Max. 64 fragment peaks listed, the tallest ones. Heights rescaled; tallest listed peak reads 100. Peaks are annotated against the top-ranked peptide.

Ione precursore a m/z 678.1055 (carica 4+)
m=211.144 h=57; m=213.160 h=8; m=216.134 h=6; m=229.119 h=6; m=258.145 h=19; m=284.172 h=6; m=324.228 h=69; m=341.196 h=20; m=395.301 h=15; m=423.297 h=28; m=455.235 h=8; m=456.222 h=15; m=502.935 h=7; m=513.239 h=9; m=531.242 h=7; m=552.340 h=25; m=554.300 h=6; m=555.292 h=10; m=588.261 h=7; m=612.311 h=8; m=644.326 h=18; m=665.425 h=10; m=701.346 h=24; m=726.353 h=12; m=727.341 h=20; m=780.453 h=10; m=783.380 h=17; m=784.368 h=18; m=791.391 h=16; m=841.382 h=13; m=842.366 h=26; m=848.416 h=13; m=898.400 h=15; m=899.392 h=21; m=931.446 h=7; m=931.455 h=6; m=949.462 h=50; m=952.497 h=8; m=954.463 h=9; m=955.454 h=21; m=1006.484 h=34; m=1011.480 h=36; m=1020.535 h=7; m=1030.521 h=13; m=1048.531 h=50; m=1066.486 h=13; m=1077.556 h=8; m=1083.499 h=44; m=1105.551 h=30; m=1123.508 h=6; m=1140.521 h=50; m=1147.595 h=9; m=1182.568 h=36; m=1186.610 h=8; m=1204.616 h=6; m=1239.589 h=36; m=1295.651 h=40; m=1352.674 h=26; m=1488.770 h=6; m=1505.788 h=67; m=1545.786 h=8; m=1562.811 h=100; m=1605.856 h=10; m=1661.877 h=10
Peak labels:
284.172	y2 +HK
341.196	y3 +G
455.235	y4 +N
554.300	y5 +V
726.353	y6 +D(cam)
783.380	y7 +G
898.400	y8 +D
1011.480	y9 +L
1140.521	y10 +E
1239.589	y11 +V
1352.674	y12 +L
1562.811	y14 +PI
1661.877	y15 +V
216.134	b2 +SK
531.242	b5 +GEE
644.326	b6 +L
791.391	b7 +F
949.462	b9 +TG
1048.531	b10 +V
1147.595	b11 +V
1123.508	y10-NH3
1545.786	y14-NH3
931.455	b9-H2O
1030.521	b10-H2O
1204.616	b23-H2O 2+
1020.535	a10
211.144	internal PI
213.160	internal LV
229.119	internal VE
258.145	internal TGV
324.228	internal PIL
423.297	internal VPIL
552.340	internal PILVE
665.425	internal PILVEL
Possible identities:
  SKGEELFTGVVPILVELDGD(cam)VNGHK: likely, 75%
  SKGEELFTGVVPILVELD(cam)GDVNGHK: unlikely, 10%
The site of the modification is ambiguous.
Source protein: Green fluorescent protein (GFP, P42212)
Taxon: Aequorea victoria

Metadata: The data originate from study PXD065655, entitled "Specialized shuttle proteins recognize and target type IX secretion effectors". In terms of species, the sample is from Flavobacterium johnsoniae. Experimental condition: strain: CJ1827 (streptomycin-resistant derivative of ATCC 17061); material: cell lysate; medium: Casitone Yeast Extract (CYE); extract: anti-GFP co-immunoprecipitation after DSSO cross-linking. Protein cleavage by trypsin. Data acquired on Q Exactive Plus. Processing: isotope clusters collapsed and converted to charge 1; other peaks left as measured.